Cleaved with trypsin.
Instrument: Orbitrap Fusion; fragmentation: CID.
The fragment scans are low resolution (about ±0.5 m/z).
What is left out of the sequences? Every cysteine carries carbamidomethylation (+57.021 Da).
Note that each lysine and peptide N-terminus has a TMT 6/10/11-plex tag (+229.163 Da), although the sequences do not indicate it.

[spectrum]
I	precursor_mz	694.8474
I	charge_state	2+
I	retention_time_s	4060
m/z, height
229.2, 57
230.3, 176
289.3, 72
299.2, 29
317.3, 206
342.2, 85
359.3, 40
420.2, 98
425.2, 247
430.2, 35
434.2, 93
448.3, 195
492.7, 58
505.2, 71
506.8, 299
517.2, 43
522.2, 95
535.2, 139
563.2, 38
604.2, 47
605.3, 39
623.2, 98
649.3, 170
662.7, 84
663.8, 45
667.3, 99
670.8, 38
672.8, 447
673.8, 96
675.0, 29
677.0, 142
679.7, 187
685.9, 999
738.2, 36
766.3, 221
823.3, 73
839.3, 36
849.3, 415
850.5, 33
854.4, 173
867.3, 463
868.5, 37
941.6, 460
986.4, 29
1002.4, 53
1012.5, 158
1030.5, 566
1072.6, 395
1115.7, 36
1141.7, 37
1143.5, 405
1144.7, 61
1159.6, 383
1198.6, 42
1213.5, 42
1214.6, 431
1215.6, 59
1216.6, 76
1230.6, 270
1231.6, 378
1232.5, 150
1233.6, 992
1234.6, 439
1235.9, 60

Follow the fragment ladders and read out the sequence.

At charge 2+, a precursor m/z of 694.8474 gives a neutral mass of 1387.680 Da.

y-ion ladder, read starting at the C-terminus, from H2O plus a proton (19.018):
y(n) 359.3: +340.3 = an open gap
y(n) 522.2: +162.9 = Y
y(n) 623.2: +101.0 = T
y(n) 854.4: +231.2 = a gap consistent with A + C(+57.02)
y(n) 941.6: +87.2 = S
y(n) 1072.6: +131.0 = M
How far from the last y ion to MH+? 316.1 = S with the terminal +229.16

b ladder, starting at 1.007 for a proton, read from the N-terminus:
b1 317.3: +316.3 = S with the terminal +229.16
b2 448.3: +131.0 = M
b3 535.2: +86.9 = S
b5 766.3: +231.1 = a gap consistent with A + C(+57.02)
b6 867.3: +101.0 = T
b7 1030.5: +163.2 = Y
b8 1143.5: +113.0 = L/I
b9 1214.6: +71.1 = A
Step from the last b ion to MH+ less water: 156.1 = R

What the steps support is SMS[231.1]TYLAR; they leave the rest open. Any L could be I.

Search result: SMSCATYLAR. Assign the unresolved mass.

231.1 Da is C(cam)A, whose residues add up to 231.068.
Peptide mass: 1387.679 Da (calculated).

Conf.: 0.99
Fragment annotation:
229.2  y2-NH3
289.3  a1
317.3  b1
342.2  y3-NH3
359.3  y3
420.2  a2
430.2  b2-H2O
448.3  b2
505.2  y4-NH3
517.2  b3-H2O
522.2  y4
535.2  b3
623.2  y5
667.3  a4
685.9  precursor-H2O 2+
766.3  b5
839.3  a6
854.4  y7
867.3  b6
868.5  b6 iso1
941.6  y8
1002.4  a7
1012.5  b7-H2O
1030.5  b7
1072.6  y9
1115.7  a8
1143.5  b8
1144.7  b8 iso1
1214.6  b9
1215.6  b9 iso1